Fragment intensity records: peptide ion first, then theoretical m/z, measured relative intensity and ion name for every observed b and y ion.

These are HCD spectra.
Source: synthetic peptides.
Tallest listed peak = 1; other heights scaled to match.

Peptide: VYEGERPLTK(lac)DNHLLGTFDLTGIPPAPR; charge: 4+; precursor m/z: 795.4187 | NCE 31
175.119, 0.037 "y1"
220.634, 0.046 "y4^2"
263.139, 0.037 "b2"
269.161, 0.509 "y5^2"
272.172, 0.066 "y2"
325.703, 0.010 "y6^2"
343.209, 0.016 "y3"
392.182, 0.005 "b3"
404.737, 0.001 "y8^2"
440.262, 0.196 "y4"
454.230, 0.002 "b11^3"
492.244, 0.002 "b12^3"
523.269, 0.001 "b9^2"
537.314, 1.000 "y5"
578.246, 0.005 "b5"
613.320, 0.006 "b15^3"
645.343, 0.001 "y18^3"
650.398, 0.046 "y6"
707.420, 0.156 "y7"
734.347, 0.020 "b6"
753.374, 0.039 "b19^3"
783.425, 0.001 "y21^3"
806.392, 0.065 "b13^2"
808.468, 0.071 "y8"
824.752, 0.030 "b21^3"
843.759, 0.006 "b22^3"
862.934, 0.066 "b14^2"
919.476, 0.061 "b15^2"
921.552, 0.001 "y9"
944.484, 0.006 "b8"
947.987, 0.022 "b16^2"
998.510, 0.089 "b17^2"
1027.200, 0.003 "y27^3"
1036.579, 0.011 "y10"
1045.531, 0.009 "b9"
1072.045, 0.029 "b18^2"
1129.558, 0.339 "b19^2"
1183.647, 0.005 "y11"
1186.100, 0.060 "b20^2"
1236.624, 0.011 "b21^2"
1245.647, 0.008 "b10"
1265.135, 0.105 "b22^2"
1321.677, 0.023 "b23^2"
1341.716, 0.003 "y13"
1360.674, 0.020 "b11"
1454.800, 0.001 "y14"
1474.717, 0.018 "b12"
1611.776, 0.012 "b13"
1724.860, 0.018 "b14"
1837.944, 0.009 "b15"

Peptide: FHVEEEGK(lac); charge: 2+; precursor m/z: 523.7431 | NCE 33
110.071, 0.125 "imm H"
276.155, 0.005 "y2"
285.135, 1.000 "b2"
384.203, 0.260 "b3"
405.198, 0.007 "y3"
450.209, 0.831 "y7^2"
513.246, 0.005 "b4"
642.288, 0.008 "b5"
663.283, 0.308 "y5"
762.352, 0.895 "y6"
771.331, 0.022 "b6"
899.411, 0.064 "y7"

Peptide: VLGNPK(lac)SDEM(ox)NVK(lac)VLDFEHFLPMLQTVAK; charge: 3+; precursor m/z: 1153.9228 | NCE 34
147.113, 0.185 "y1"
213.160, 0.514 "b2"
218.150, 0.289 "y2"
270.181, 0.585 "b3"
317.218, 0.146 "y3"
384.224, 0.186 "b4"
418.266, 0.194 "y4"
444.255, 0.021 "y8^2"
481.277, 0.075 "b5"
546.325, 0.122 "y5"
642.860, 0.054 "y11^2"
659.409, 0.111 "y6"
681.393, 0.070 "b6"
707.382, 0.027 "y12^2"
768.425, 0.023 "b7"
790.449, 0.032 "y7"
838.429, 0.040 "y14^2"
887.502, 1.000 "y8"
894.971, 0.032 "y15^2"
944.505, 0.047 "y16^2"
1000.586, 0.312 "y9"
1044.564, 0.084 "y17^2"
1088.528, 0.047 "b18^2"
1147.654, 0.255 "y10"
1151.119, 0.055 "y19^2"
1273.573, 0.033 "b11"
1284.713, 0.195 "y11"
1335.660, 0.053 "b22^2"
1372.641, 0.069 "b12"
1390.188, 0.075 "y23^2"
1413.756, 0.055 "y12"
1560.824, 0.124 "y13"
1675.851, 0.112 "y14"
1788.935, 0.138 "y15"
1888.004, 0.077 "y16"

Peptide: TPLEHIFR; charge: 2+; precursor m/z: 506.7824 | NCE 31
175.119, 0.784 "y1"
199.108, 0.345 "b2"
286.669, 0.109 "y4^2"
289.650, 0.022 "b5^2"
312.192, 0.098 "b3"
322.187, 0.207 "y2"
351.190, 0.114 "y5^2"
407.732, 0.118 "y6^2"
435.271, 0.104 "y3"
441.234, 0.109 "b4"
456.259, 1.000 "y7^2"
572.330, 0.439 "y4"
578.293, 0.036 "b5"
691.377, 0.060 "b6"
701.373, 0.597 "y5"
814.457, 0.344 "y6"
911.510, 0.035 "y7"

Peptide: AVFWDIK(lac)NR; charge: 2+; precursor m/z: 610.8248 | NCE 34
171.113, 0.258 "b2"
175.119, 0.448 "y1"
289.162, 0.063 "y2"
318.181, 0.064 "b3"
359.198, 0.175 "y5^2"
489.278, 0.211 "y3"
602.362, 0.407 "y4"
717.389, 1.000 "y5"
903.468, 0.684 "y6"
1050.537, 0.417 "y7"

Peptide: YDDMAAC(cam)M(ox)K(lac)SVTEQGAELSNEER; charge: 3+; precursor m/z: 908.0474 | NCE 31
175.119, 0.551 "y1"
279.098, 0.231 "b2"
304.162, 0.164 "y2"
394.124, 0.522 "b3"
433.204, 0.181 "y3"
438.707, 0.030 "y7^2"
525.165, 0.109 "b4"
547.247, 0.393 "y4"
587.714, 0.008 "b9^2"
596.202, 0.141 "b5"
634.279, 0.621 "y5"
667.239, 0.086 "b6"
747.363, 0.739 "y6"
874.919, 0.060 "y15^2"
947.443, 0.217 "y8"
948.436, 0.034 "y16^2"
1004.464, 1.000 "y9"
1063.970, 0.014 "y18^2"
1132.523, 0.202 "y10"
1209.990, 0.041 "b21^2"
1261.566, 0.177 "y11"
1362.613, 0.179 "y12"
1461.569, 0.010 "b12"
1548.714, 0.054 "y14"

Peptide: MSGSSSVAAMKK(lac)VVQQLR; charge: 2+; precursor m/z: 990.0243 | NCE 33
175.119, 0.632 "y1"
219.080, 0.020 "b2"
288.203, 0.329 "y2"
416.262, 0.442 "y3"
519.241, 0.017 "b11^2"
544.320, 1.000 "y4"
643.389, 0.993 "y5"
707.303, 0.019 "b8"
718.368, 0.044 "b14^2"
742.457, 0.873 "y6"
942.573, 0.787 "y7"

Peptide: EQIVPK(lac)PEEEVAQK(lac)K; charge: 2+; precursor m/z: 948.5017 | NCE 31
147.113, 0.032 "y1"
258.108, 1.000 "b2"
347.229, 0.090 "y2"
371.193, 0.772 "b3"
452.243, 0.077 "y7^2"
470.261, 0.098 "b4"
475.287, 0.051 "y3"
546.325, 0.149 "y4"
565.290, 0.030 "y9^2"
567.314, 0.002 "b5"
645.393, 0.084 "y5"
665.348, 0.025 "y10^2"
713.875, 0.352 "y11^2"
763.409, 0.082 "y12^2"
767.430, 0.011 "b6"
774.436, 0.056 "y6"
903.478, 0.055 "y7"
1032.521, 0.013 "y8"
1122.568, 0.004 "b9"
1129.573, 0.637 "y9"
1329.690, 0.049 "y10"
1426.742, 0.938 "y11"
1525.811, 0.091 "y12"
1638.895, 0.017 "y13"

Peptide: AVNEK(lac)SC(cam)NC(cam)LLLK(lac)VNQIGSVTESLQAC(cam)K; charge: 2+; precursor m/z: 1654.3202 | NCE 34
147.113, 0.244 "y1"
171.113, 0.251 "b2"
285.156, 0.478 "b3"
414.198, 0.778 "b4"
614.314, 1.000 "b5"
701.346, 0.406 "b6"
1093.551, 0.491 "b18^2"
1179.567, 0.953 "y11"

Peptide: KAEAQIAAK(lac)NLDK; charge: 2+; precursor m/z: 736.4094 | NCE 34
147.113, 0.418 "y1"
200.139, 0.245 "b2"
262.140, 0.092 "y2"
329.182, 0.092 "b3"
400.219, 0.060 "b4"
489.267, 0.077 "y4"
528.278, 0.039 "b5"
641.362, 0.071 "b6"
672.362, 1.000 "y12^2"
689.383, 0.077 "y5"
712.399, 0.076 "b7"
760.420, 0.086 "y6"
783.436, 0.045 "b8"
831.457, 0.197 "y7"
944.541, 0.127 "y8"
983.552, 0.042 "b9"
1072.600, 0.054 "y9"
1143.637, 0.060 "y10"
1272.679, 0.074 "y11"
1343.717, 0.049 "y12"

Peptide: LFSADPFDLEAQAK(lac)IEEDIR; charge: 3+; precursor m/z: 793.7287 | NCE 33
175.119, 0.707 "y1"
261.160, 0.237 "b2"
288.203, 1.000 "y2"
348.192, 0.094 "b3"
403.230, 0.142 "y3"
532.273, 0.266 "y4"
534.256, 0.175 "b5"
661.315, 0.604 "y5"
774.399, 0.809 "y6"
893.404, 0.248 "b8"
974.515, 0.582 "y7"
1006.488, 0.137 "b9"
1045.552, 0.649 "y8"
1135.531, 0.101 "b10"
1173.611, 0.308 "y9"
1244.648, 0.268 "y10"

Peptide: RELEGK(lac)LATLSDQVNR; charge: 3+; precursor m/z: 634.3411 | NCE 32
175.119, 0.329 "y1"
289.162, 0.091 "y2"
359.678, 0.044 "y6^2"
388.230, 0.098 "y3"
393.211, 0.246 "b6^2"
399.235, 0.057 "b3"
449.753, 0.120 "b7^2"
466.743, 0.027 "y8^2"
485.272, 0.016 "b8^2"
516.289, 0.252 "y4"
528.278, 0.111 "b4"
535.796, 0.108 "b9^2"
585.299, 0.050 "b5"
631.316, 0.172 "y5"
635.854, 0.036 "b11^2"
718.348, 1.000 "y6"
785.415, 0.897 "b6"
808.436, 0.004 "y14^2"
831.432, 0.488 "y7"
898.499, 0.222 "b7"
932.480, 0.404 "y8"
969.536, 0.140 "b8"
1003.517, 0.188 "y9"
1070.584, 0.093 "b9"
1116.601, 0.015 "y10"
1183.668, 0.007 "b10"
1385.727, 0.007 "b12"

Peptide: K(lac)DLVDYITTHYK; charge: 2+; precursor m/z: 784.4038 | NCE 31
147.113, 0.425 "y1"
310.176, 0.156 "y2"
316.150, 1.000 "b2"
429.234, 0.899 "b3"
447.235, 0.406 "y3"
548.283, 0.293 "y4"
643.330, 0.120 "b5"
649.330, 0.157 "y5"
684.346, 0.005 "y11^2"
711.351, 0.037 "b11^2"
762.414, 0.029 "y6"
919.477, 0.007 "b7"
925.478, 0.388 "y7"
1040.505, 0.448 "y8"
1139.573, 0.137 "y9"
1252.657, 0.172 "y10"
1258.631, 0.012 "b10"
1367.684, 0.127 "y11"
1421.695, 0.017 "b11"